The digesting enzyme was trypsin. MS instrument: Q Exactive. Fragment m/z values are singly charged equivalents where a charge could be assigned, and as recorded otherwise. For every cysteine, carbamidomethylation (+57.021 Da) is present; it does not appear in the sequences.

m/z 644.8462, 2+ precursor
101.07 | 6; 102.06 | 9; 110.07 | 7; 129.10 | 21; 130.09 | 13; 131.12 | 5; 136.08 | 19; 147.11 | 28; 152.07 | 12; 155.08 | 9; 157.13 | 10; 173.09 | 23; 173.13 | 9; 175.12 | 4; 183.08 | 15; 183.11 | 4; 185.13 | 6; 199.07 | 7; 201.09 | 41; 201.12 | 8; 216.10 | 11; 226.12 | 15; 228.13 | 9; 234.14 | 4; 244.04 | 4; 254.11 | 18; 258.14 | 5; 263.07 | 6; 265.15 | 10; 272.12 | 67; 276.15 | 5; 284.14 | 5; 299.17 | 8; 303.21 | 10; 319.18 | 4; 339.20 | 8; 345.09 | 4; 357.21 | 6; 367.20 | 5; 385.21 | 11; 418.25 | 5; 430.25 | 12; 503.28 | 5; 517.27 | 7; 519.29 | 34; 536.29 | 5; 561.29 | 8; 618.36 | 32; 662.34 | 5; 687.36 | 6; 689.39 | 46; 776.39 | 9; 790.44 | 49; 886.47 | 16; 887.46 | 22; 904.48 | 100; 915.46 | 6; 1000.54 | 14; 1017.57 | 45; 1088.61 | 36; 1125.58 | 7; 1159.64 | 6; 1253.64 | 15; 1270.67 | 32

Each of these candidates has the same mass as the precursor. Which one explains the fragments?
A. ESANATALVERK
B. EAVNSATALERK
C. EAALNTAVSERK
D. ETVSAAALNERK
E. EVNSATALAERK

The answer is C.

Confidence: 99%
Peak assignments: 102.06 -> a(1), 129.10 -> y(1)-H2O, 130.09 -> y(1)-NH3, 147.11 -> y(1), 157.13 -> internal AL-CO, 173.09 -> a(2), 183.08 -> b(2)-H2O, 185.13 -> internal AL, 201.09 -> b(2), 216.10 -> internal NT, 228.13 -> internal LN, 254.11 -> b(3)-H2O, 258.14 -> internal AVS, 272.12 -> b(3), 299.17 -> internal ALN, 303.21 -> y(2), 357.21 -> a(4), 367.20 -> b(4)-H2O, 385.21 -> b(4), 519.29 -> y(4), 536.29 -> y(10)-NH3^2, 618.36 -> y(5), 689.39 -> y(6), 790.44 -> y(7), 886.47 -> y(8)-H2O, 887.46 -> y(8)-NH3, 904.48 -> y(8), 1000.54 -> y(9)-NH3, 1017.57 -> y(9), 1088.61 -> y(10), 1159.64 -> y(11)